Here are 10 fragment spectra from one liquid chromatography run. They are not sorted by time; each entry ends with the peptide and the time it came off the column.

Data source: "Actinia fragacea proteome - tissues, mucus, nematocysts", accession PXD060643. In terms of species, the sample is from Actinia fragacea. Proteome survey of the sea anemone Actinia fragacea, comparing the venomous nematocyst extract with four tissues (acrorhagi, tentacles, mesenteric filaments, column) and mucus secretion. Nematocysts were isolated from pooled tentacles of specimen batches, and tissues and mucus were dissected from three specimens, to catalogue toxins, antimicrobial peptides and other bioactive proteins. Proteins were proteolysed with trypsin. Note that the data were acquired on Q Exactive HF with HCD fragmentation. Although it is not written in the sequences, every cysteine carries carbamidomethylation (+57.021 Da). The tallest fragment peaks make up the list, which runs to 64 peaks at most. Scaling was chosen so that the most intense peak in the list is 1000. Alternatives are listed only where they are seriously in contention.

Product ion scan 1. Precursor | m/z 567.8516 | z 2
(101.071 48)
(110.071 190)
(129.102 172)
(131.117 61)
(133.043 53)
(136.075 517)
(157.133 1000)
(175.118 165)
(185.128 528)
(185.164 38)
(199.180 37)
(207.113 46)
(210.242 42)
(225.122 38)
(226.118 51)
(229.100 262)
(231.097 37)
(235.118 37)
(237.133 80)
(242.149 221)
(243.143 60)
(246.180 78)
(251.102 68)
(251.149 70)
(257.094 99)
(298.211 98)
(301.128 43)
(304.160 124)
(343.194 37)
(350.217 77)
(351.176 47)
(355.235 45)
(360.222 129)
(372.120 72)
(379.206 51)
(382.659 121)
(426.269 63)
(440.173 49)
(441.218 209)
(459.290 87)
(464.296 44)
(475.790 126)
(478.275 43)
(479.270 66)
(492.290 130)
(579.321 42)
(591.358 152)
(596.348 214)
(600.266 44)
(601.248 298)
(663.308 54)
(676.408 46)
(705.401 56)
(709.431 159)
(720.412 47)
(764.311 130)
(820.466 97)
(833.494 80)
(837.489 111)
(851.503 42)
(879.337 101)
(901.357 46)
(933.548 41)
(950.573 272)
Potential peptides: {"AILQIHVNKV": "almost certain"}
Matched peaks:
246.18,y2
360.22,y3
459.29,y4
596.35,y5
709.43,y6
837.49,y7
950.57,y8
475.79,y8^2+
185.13,b2
298.21,b3
426.27,b4
676.41,b6
343.19,y3-17
579.32,y5-17
820.47,y7-17
933.55,y8-17
157.13,a2
237.13,HV internal
242.15,LQ internal
243.14,NK internal
251.15,IH internal
350.22,IHV internal
351.18,HVN internal
355.24,ILQ internal
379.21,QIH internal
478.28,QIHV internal
479.27,HVNK internal
492.29,LQIH internal
101.07,immonium Q
110.07,immonium H
Recorded at 33.4 min

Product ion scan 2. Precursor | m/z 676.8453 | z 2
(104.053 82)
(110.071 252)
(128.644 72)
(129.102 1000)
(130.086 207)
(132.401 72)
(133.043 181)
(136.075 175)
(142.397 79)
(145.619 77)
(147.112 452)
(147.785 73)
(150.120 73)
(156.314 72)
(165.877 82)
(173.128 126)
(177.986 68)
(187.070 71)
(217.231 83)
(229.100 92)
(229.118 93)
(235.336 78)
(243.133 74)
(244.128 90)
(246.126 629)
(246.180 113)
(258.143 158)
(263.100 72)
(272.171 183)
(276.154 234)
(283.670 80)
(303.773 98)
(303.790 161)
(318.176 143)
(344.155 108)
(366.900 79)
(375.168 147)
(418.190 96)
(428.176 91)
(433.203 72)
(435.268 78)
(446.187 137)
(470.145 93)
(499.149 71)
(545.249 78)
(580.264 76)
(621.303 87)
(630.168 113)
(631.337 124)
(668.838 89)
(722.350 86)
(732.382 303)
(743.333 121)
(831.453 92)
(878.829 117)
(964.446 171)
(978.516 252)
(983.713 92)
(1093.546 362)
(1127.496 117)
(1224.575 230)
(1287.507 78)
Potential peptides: {"KMDFVTNQIEK": "almost certain"}
Matched peaks:
147.11,y1
276.15,y2
631.34,y5
732.38,y6
831.45,y7
978.52,y8
1093.55,y9
1224.58,y10
375.17,b3
621.30,b5
722.35,b6
964.45,b8
129.10,y1-18
130.09,y1-17
258.14,y2-18
344.16,TNQ internal
104.05,immonium M
Recorded at 30.1 min

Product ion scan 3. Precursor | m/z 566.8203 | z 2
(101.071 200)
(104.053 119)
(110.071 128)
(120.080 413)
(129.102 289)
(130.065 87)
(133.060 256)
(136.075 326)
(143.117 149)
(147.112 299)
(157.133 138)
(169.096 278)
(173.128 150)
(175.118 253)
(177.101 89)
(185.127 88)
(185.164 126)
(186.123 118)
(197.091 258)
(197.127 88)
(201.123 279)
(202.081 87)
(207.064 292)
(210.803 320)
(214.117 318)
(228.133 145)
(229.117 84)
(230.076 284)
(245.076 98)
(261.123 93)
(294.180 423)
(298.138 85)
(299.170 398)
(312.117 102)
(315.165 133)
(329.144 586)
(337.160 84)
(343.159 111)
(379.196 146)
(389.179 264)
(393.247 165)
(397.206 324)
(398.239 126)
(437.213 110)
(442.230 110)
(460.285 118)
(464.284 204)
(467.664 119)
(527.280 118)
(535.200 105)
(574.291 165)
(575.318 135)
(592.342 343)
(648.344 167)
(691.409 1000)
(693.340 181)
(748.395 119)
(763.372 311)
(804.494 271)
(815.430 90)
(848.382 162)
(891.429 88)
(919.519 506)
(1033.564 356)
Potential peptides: {"VNDIVQAVFK": "almost certain"}
Matched peaks:
147.11,y1
294.18,y2
393.25,y3
464.28,y4
592.34,y5
691.41,y6
804.49,y7
919.52,y8
1033.56,y9
214.12,b2
329.14,b3
442.23,b4
129.10,y1-18
575.32,y5-17
197.09,b2-17
312.12,b3-17
186.12,a2
201.12,DI-28 internal
202.08,ND-28 internal
228.13,VQ internal
229.12,DI internal
230.08,ND internal
299.17,VQA internal
343.16,NDI internal
398.24,VQAV internal
101.07,immonium Q
120.08,immonium F
Recorded at 51.8 min

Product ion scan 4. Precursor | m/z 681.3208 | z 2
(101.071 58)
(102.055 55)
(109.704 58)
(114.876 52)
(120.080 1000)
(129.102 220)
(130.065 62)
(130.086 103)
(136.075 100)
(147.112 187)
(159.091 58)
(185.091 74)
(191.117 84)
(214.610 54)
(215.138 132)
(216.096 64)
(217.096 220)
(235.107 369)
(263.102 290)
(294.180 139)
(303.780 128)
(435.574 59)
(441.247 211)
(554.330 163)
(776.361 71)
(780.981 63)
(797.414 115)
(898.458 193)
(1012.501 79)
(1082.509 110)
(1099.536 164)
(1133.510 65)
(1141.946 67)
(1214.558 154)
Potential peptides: {"FDSNTNELFFK": "almost certain"}
Matched peaks:
147.11,y1
294.18,y2
441.25,y3
554.33,y4
797.41,y6
898.46,y7
1012.50,y8
1099.54,y9
1214.56,y10
263.10,b2
129.10,y1-18
130.09,y1-17
1082.51,y9-17
235.11,a2
216.10,NT internal
102.06,immonium E
120.08,immonium F
Recorded at 52.6 min

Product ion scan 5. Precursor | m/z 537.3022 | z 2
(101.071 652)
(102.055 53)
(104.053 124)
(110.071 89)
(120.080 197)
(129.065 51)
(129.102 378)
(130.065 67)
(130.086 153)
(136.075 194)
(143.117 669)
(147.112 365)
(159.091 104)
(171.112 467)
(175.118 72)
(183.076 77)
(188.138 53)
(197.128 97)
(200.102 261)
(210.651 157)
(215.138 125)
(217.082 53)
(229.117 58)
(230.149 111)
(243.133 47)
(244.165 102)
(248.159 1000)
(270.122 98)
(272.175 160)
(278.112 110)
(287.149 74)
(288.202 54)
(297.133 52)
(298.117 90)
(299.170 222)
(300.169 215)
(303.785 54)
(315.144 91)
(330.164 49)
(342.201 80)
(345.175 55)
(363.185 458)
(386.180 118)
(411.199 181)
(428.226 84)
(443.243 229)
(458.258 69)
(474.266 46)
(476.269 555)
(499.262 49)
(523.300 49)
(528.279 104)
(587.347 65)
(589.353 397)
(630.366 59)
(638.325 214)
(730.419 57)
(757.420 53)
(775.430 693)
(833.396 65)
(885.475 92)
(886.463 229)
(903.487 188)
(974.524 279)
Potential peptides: {"VAQWLLDTK": "almost certain"}
Matched peaks:
147.11,y1
248.16,y2
363.19,y3
476.27,y4
589.35,y5
775.43,y6
903.49,y7
974.52,y8
171.11,b2
299.17,b3
129.10,y1-18
130.09,y1-17
230.15,y2-18
345.18,y3-18
458.26,y4-18
757.42,y6-18
885.48,y7-18
886.46,y7-17
443.24,y7-18^2+
143.12,a2
200.10,AQ internal
217.08,DT internal
229.12,LD internal
272.18,WL-28 internal
287.15,QW-28 internal
300.17,WL internal
315.14,QW internal
330.16,LDT internal
342.20,LLD internal
386.18,AQW internal
428.23,QWL internal
499.26,AQWL internal
528.28,WLLD internal
101.07,immonium Q
159.09,immonium W
Recorded at 44.7 min

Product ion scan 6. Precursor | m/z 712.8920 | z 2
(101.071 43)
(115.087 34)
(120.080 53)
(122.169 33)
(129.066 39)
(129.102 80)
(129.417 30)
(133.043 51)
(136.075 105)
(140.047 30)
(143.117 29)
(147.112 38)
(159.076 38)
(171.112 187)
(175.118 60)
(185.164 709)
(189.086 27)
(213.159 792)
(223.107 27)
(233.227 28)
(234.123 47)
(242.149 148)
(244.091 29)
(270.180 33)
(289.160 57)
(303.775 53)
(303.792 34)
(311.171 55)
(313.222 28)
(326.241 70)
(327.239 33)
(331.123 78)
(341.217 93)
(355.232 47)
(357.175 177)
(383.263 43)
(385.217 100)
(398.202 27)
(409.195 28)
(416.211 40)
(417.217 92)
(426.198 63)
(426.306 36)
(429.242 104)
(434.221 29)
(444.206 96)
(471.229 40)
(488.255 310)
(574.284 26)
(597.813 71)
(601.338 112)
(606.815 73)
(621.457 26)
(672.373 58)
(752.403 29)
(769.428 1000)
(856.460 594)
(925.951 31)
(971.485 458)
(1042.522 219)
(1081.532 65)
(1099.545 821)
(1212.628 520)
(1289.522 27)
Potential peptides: {"LVLGADSPAIAQNR": "almost certain"}
Matched peaks:
175.12,y1
289.16,y2
417.22,y3
488.26,y4
601.34,y5
672.37,y6
769.43,y7
385.22,y7^2+
856.46,y8
971.49,y9
1042.52,y10
1099.55,y11
1212.63,y12
606.82,y12^2+
213.16,b2
326.24,b3
383.26,b4
471.23,y4-17
752.40,y7-17
1081.53,y11-18
597.81,y12-18^2+
185.16,a2
129.07,GA internal
143.12,LG-28 internal
171.11,LG internal
242.15,LGA internal
244.09,GAD internal
270.18,VLG internal
331.12,GADS internal
341.22,VLGA internal
357.18,LGAD internal
101.07,immonium Q
Recorded at 39.1 min

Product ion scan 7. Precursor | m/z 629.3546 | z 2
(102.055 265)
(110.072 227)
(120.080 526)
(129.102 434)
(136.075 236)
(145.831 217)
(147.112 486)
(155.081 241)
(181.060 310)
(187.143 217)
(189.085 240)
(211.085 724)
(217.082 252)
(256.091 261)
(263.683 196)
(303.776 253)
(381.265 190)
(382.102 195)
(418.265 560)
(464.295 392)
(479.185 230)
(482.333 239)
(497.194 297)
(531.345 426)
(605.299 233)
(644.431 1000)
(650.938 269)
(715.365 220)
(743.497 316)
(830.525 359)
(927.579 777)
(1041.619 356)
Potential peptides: {"ESGGPSVLLSALK": "almost certain"}
Matched peaks:
147.11,y1
418.27,y4
531.35,y5
644.43,y6
743.50,y7
830.53,y8
927.58,y9
464.30,y9^2+
1041.62,y11
217.08,b2
129.10,y1-18
256.09,b3-18
497.19,b6-18
102.06,a1
189.09,a2
155.08,GP internal
Recorded at 56.2 min

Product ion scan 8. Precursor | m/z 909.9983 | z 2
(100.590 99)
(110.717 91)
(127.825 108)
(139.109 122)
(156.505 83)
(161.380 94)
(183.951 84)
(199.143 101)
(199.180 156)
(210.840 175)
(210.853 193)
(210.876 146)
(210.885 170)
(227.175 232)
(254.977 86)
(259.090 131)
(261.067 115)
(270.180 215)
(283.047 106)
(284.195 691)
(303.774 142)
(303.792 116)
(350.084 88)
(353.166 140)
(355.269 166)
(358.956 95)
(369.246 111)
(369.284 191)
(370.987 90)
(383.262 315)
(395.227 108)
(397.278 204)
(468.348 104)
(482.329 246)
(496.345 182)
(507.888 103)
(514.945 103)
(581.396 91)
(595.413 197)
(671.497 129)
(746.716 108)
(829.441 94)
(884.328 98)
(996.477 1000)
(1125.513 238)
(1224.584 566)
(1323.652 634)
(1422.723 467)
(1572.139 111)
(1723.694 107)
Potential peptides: {"ILGLVVVEPCTATATFK": "almost certain"}
Matched peaks:
395.23,y3
996.48,y9
1125.51,y10
1224.58,y11
1323.65,y12
1422.72,y13
227.18,b2
284.20,b3
397.28,b4
496.35,b5
595.41,b6
199.18,a2
369.28,a4
468.35,a5
199.14,VV internal
270.18,GLV internal
369.25,GLVV internal
383.26,LGLV internal
Recorded at 67.1 min

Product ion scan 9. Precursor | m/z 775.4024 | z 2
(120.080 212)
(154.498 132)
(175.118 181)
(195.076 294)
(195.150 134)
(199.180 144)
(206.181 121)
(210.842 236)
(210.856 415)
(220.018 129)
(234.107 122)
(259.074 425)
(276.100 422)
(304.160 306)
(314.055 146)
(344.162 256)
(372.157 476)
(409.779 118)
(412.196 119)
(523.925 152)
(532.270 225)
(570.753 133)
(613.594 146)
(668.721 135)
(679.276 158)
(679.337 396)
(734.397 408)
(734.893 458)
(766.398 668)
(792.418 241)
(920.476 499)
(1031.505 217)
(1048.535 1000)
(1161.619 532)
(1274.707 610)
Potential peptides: {"QM(+15.99)ILQQLFVEER": "almost certain"}
Matched peaks:
175.12,y1
304.16,y2
532.27,y4
679.34,y5
792.42,y6
920.48,y7
1048.54,y8
1161.62,y9
1274.71,y10
276.10,b2
1031.51,y8-17
259.07,b2-17
372.16,b3-17
766.40,p-18^2+
120.08,immonium F
Recorded at 59.2 min

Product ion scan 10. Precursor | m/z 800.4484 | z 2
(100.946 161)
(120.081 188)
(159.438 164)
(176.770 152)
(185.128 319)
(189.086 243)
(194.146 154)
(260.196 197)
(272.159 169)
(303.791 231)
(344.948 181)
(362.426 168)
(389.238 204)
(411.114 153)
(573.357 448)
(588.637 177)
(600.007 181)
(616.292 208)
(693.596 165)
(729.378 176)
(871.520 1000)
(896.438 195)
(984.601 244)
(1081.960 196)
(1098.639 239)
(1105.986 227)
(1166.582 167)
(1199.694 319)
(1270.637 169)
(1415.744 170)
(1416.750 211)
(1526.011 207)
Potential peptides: {"LASETNIAQVLAELK": "almost certain"}
Matched peaks:
260.20,y2
389.24,y3
573.36,y5
871.52,y8
984.60,y9
1098.64,y10
1199.69,y11
185.13,b2
272.16,b3
616.29,b6
729.38,b7
Recorded at 71.5 min